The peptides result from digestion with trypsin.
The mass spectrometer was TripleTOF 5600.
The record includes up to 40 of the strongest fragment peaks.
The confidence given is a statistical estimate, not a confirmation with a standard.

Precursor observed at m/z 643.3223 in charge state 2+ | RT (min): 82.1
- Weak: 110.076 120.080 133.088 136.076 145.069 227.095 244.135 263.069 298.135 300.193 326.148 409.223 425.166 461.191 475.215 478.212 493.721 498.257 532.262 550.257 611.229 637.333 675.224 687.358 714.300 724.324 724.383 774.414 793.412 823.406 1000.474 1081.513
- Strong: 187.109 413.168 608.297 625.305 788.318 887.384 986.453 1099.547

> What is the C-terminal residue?
A = alanine.

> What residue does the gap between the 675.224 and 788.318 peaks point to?
The difference is 113.094, which corresponds to leucine or isoleucine (L/I), residue mass 113.084.

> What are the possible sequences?
DM(+15.99)PEADIVVLPA
Confidence: almost certain

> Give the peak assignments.
* 187.11 = y2
* 986.45 = b9
* 1099.55 = b10
* 887.38 = b8
* 413.17 = internal PEAD
* 788.32 = b7
* 300.19 = y3
* 675.22 = b6
* 263.07 = b2
* 611.23 = b6-CH4SO
* 1081.51 = b10-H2O
* 425.17 = b4-CH4SO

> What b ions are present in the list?
b2, b6, b7, b8, b9 and b10.